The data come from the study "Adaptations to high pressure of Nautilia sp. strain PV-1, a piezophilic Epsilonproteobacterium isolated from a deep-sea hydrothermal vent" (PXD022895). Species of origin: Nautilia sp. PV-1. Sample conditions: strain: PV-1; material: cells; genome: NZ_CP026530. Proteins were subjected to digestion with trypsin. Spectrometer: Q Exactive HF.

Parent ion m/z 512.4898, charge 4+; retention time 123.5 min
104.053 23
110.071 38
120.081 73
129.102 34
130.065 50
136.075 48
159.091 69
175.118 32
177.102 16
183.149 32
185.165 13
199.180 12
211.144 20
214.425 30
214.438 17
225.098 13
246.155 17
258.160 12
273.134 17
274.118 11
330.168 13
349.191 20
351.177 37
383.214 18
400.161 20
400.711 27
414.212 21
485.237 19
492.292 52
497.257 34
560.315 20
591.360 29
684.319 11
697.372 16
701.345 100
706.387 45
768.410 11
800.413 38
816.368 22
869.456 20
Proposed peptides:
  YLHSWEMNWVGFNHAR: 99%
Modified residues: none
Calculated mass: 2045.9319 Da
Explained intensity: 57%
Bond coverage: 8 of 15
From protein: Transglutaminase family protein (NAMH_1291, B9L5P6)
Ions assigned:
  175.118 y1
  246.155 y2
  383.214 y3
  497.257 y4
  701.345 y6
  351.177 y6²⁺
  800.413 y7
  400.711 y7²⁺
  414.212 b3
  816.368 b6
  684.319 y6-NH3
  485.237 y8-NH3²⁺
  225.098 int(HS)
  274.118 int(SW)
  104.053 imm(M)
  110.071 imm(H)
  120.081 imm(F)
  136.075 imm(Y)
  159.091 imm(W)